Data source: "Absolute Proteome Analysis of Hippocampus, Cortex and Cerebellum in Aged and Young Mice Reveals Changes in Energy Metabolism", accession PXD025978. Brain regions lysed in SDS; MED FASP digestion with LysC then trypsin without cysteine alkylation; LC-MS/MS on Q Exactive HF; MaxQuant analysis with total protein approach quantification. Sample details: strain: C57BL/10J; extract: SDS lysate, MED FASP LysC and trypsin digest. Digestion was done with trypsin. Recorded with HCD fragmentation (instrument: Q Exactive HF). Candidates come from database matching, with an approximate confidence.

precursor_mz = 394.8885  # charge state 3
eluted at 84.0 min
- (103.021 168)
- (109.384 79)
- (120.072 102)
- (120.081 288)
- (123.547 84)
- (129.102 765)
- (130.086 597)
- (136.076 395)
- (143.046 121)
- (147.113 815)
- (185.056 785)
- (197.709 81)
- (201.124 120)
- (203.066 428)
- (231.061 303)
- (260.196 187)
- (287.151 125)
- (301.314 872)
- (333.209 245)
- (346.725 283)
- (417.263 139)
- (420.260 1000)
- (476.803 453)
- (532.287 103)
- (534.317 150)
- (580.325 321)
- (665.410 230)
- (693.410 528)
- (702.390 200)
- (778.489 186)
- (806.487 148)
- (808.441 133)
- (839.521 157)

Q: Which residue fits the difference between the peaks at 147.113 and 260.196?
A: They sit 113.083 apart, and that matches leucine or isoleucine (L/I) (residue mass 113.084).

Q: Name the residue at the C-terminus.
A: Lysine, written K.

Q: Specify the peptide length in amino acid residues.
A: 9 residues long.

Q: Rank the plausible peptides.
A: DDIFRIYIK [almost certain]

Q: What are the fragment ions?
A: 120.08 is imm. F, 129.10 is y1-H2O, 130.09 is y1-NH3, 136.08 is imm. Y, 147.11 is y1, 203.07 is a2, 231.06 is b2, 260.20 is y2, 346.73 is y5²⁺, 417.26 is int(IFR), 420.26 is y6²⁺, 476.80 is y7²⁺, 532.29 is int(DIFR), 534.32 is y8²⁺, 580.33 is int(FRIY), 839.52 is y6